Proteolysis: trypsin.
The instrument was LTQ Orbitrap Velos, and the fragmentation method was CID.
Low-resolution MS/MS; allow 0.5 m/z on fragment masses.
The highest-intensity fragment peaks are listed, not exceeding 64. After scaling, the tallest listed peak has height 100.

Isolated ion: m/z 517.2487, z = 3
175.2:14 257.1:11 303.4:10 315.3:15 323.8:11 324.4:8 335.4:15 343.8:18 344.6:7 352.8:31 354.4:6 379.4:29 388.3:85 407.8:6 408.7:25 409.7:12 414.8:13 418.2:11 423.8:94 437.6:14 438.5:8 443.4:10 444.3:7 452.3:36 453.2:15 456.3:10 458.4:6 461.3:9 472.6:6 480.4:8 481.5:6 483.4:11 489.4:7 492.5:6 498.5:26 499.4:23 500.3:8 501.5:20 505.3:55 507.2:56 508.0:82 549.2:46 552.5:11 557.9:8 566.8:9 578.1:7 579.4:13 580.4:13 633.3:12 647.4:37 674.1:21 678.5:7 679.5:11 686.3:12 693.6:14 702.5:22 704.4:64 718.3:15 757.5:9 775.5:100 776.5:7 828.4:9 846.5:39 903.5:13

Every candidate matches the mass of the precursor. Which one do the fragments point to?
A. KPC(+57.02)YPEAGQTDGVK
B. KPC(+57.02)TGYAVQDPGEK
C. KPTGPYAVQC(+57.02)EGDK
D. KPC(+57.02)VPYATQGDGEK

A fits best. Matched b and y ions per candidate: 17 for A, 2 for B, 5 for C and 4 for D.

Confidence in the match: 99%
Interpreted peaks:
y(3)	303.4
y(4)	418.2
y(6)	647.4
y(6)++	324.4
y(7)	704.4
y(7)++	352.8
y(8)	775.5
y(10)++	501.5
b(4)	549.2
b(5)++	323.8
b(7)	846.5
b(7)++	423.8
b(8)	903.5
b(8)++	452.3
b(10)++	566.8
y(10)-H2O++	492.5
b(7)-H2O	828.4
b(7)-H2O++	414.8
b(8)-H2O++	443.4
b(10)-H2O++	557.9
b(13)-H2O++	693.6
y(8)-H2O++ or b(6)-H2O++	379.4
y(8)++ or b(6)++	388.3
b(13)++ or y(13)-H2O++	702.5
y(8) isotope	776.5